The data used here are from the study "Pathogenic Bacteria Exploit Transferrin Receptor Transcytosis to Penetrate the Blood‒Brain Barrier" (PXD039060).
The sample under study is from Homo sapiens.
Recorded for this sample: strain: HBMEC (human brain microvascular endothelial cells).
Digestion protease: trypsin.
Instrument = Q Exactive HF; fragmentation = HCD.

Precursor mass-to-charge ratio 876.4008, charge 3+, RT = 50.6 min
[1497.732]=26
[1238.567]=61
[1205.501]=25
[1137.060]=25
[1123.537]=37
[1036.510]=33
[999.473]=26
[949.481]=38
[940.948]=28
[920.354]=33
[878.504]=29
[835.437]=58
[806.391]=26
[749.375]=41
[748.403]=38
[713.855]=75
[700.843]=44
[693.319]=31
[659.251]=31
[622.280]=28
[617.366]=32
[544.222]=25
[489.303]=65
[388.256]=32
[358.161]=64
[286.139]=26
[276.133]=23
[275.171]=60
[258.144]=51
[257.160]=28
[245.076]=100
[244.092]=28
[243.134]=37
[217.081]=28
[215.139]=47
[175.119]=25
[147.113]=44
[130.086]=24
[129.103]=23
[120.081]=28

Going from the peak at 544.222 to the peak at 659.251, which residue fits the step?
Between the peaks lies a gap of 115.029, matching aspartate (D), for which the residue mass is 115.027.

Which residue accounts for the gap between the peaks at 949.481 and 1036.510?
Delta = 87.029; match: serine (S) (residue mass 87.032).

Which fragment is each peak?
| m/z | ion |
|---|---|
| 120.081 | F immonium |
| 129.103 | y1-H2O |
| 130.086 | y1-NH3 |
| 147.113 | y1 |
| 215.139 | a2 |
| 217.081 | int ED-CO |
| 243.134 | b2 |
| 244.092 | int GDA |
| 245.076 | int ED |
| 257.160 | y2-H2O |
| 258.144 | y2-NH3 |
| 275.171 | y2 |
| 286.139 | int LGD |
| 358.161 | b3 |
| 388.256 | y3 |
| 489.303 | y4 |
| 544.222 | b5 |
| 617.366 | y5 |
| 659.251 | b6 |
| 748.403 | y6 |
| 835.437 | y7 |
| 920.354 | b8 |
| 949.481 | y8 |
| 1036.510 | y9 |
| 1123.537 | y10 |
| 1205.501 | b11 |
| 1238.567 | y11 |

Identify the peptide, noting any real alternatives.
LEDGEDFNLGDALDSSNSMQTIQK (prob. 99%)